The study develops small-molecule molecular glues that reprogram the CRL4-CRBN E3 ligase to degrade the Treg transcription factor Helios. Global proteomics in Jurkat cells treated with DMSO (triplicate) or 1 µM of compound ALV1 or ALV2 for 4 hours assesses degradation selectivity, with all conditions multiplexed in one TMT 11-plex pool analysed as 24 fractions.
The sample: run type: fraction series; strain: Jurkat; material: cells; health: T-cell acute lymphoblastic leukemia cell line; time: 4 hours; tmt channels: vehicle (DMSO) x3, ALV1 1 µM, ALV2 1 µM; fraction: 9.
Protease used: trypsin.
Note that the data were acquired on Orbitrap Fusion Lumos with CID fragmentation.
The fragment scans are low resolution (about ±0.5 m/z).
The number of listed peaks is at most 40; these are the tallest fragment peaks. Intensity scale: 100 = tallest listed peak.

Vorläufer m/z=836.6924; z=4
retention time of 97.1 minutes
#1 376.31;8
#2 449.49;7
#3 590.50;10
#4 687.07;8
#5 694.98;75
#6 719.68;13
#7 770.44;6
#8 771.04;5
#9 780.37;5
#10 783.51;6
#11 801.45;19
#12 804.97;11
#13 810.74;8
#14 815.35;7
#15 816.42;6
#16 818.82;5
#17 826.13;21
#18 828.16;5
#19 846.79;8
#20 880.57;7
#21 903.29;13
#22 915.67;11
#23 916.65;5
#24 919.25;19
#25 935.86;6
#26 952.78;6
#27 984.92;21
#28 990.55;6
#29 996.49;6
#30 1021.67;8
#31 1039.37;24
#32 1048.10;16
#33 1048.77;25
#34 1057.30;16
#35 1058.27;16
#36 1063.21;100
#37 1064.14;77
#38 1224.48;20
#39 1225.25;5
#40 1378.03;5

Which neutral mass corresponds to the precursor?
3342.740 Da; that is (m/z − 1.00728) times 4.

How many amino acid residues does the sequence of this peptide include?
Number of residues: 25.

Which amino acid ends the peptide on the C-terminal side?
K (lysine).

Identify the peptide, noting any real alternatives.
* [TMT6plex]-YFSNRPGPTPGC[Carbamidomethyl]QLPRPNC[Carbamidomethyl]PVETLK[TMT6plex] (prob. 0.99)

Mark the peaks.
- 1039.37: y16-H2O²⁺
- 984.92: y24³⁺
- 1224.48: y20²⁺
- 801.45: y5-NH3
- 919.25: b22³⁺
- 1048.10: y16²⁺
- 903.29: b14²⁺
- 719.68: y4
- 915.67: y6
- 590.50: y3
- 846.79: b13²⁺
- 376.31: y1
- 880.57: b5-NH3
- 952.78: b23³⁺
- 770.44: y11²⁺
- 935.86: y23³⁺
- 916.65: y6 isotope
- 1378.03: b22²⁺

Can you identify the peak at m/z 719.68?
At m/z 719.68 the ion is y4, which denotes the last 4 residues (ETLK), charge 1+.

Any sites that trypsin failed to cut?
No missed sites.

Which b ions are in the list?
b13, b14, b22 and b23.

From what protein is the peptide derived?
Cyclin-dependent kinase 7 (CDK7, P50613), residues 294 to 318.